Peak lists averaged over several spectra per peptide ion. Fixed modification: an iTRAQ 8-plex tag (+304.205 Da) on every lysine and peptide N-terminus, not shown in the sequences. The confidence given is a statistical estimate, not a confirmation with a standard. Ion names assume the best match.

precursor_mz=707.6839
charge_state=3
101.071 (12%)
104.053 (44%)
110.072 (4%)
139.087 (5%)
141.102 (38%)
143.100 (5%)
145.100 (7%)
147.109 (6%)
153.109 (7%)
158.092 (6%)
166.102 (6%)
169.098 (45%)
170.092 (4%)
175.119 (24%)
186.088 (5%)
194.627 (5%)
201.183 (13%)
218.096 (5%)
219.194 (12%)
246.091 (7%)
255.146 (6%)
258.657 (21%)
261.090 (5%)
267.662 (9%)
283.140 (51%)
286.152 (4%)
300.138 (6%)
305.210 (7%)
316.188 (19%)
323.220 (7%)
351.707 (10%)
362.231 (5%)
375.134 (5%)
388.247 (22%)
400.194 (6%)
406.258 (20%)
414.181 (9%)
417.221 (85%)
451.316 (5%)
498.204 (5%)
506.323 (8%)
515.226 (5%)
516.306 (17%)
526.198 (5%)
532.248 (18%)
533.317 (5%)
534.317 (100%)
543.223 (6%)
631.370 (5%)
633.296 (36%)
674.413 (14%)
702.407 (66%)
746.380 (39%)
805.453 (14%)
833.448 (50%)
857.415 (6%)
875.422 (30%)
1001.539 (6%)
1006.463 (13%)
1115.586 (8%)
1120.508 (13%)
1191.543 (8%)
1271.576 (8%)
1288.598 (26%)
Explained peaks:
ion	m/z
y1 +R	175.119
y4 +GGQ	417.221
y5 +D	532.248
y6 +T	633.296
y7 +L	746.380
y8 +E	875.422
y9 +M	1006.463
y10 +N	1120.508
y11 +A	1191.543
y12 +P	1288.598
b1 +T	406.258
b2 +Q	534.317
b3 +P	631.370
b4 +A	702.407
b5 +M	833.448
b7 +PA	1001.539
b8 +N	1115.586
y1-NH3	158.092
y2-NH3	286.152
y4-NH3	400.194
y5-NH3	515.226
y8-H2O	857.415
y12-NH3	1271.576
b2-H2O	516.306
a2	506.323
a4	674.413
a5	805.453
PA-CO internal	141.102
PA internal	169.098
AN internal	186.088
NM-CO internal	218.096
NM internal	246.091
ME internal	261.090
PAN internal	283.140
PAM internal	300.138
NME internal	375.134
MPAN internal	414.181
PANME internal	543.223
imm(Q)	101.071
imm(M)	104.053
intact tag	305.210
Plausible peptides:
  TQPAMPANMELTDGGQR | 0.99
Molecular formula: C80[13C]7H145N26[15N]O30S2 | Calculated mass: 2120.0297 Da | Matched intensity: 82% | Protein: Outer-membrane lipoprotein LolB (lolB, P61320) | Residues whose order the peaks leave open: G14-Q16

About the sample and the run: Derived from Escherichia coli. The technique used to fragment the peptides was HCD.